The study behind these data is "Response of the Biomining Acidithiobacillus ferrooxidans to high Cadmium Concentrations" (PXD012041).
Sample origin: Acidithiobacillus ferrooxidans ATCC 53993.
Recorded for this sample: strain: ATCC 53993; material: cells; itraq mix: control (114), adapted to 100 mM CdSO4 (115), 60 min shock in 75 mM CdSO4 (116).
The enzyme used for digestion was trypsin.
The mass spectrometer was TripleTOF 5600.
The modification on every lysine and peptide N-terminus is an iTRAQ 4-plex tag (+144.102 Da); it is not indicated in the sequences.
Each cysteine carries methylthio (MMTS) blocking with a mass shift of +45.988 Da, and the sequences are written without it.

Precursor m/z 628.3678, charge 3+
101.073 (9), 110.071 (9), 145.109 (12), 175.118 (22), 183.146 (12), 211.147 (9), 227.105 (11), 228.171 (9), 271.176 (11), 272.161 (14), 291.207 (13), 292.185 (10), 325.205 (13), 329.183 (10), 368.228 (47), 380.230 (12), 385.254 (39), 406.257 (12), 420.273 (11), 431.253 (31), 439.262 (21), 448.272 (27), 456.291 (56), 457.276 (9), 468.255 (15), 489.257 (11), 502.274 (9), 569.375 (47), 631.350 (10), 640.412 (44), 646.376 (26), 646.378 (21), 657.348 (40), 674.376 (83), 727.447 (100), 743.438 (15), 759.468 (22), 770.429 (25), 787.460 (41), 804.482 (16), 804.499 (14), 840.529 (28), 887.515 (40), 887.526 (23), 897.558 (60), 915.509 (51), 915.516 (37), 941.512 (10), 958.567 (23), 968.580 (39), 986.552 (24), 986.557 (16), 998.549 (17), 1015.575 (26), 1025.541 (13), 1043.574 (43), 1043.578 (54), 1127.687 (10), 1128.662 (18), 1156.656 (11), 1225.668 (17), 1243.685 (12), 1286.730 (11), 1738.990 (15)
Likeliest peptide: FRPELQAGLSAIAPLR [very high]
Modifications: only the fixed ones | Elemental formula: C83[13C]3H143N24[15N]O22 | Calculated mass: 1882.0911 Da | Observed mass: 1882.082 Da | Order not shown by the fragments: F1-R2, P3-E4, P14-L15
Assigned peaks: 175.118 -> y(1), 385.254 -> y(3), 456.291 -> y(4), 569.375 -> y(5), 640.412 -> y(6), 727.447 -> y(7), 840.529 -> y(8), 897.558 -> y(9), 968.580 -> y(10), 448.272 -> b(2), 674.376 -> b(4), 787.460 -> b(5), 915.516 -> b(6), 986.552 -> b(7), 1043.574 -> b(8), 1156.656 -> b(9), 1243.685 -> b(10), 271.176 -> y(2)-NH3, 368.228 -> y(3)-NH3, 439.262 -> y(4)-NH3, 431.253 -> b(2)-NH3, 657.348 -> b(4)-NH3, 770.429 -> b(5)-NH3, 1225.668 -> b(10)-H2O, 646.378 -> a(4), 887.515 -> a(6), 1015.575 -> a(8), 1128.662 -> a(9), 272.161 -> LSA internal, 329.183 -> AGLS internal, 145.109 -> whole tag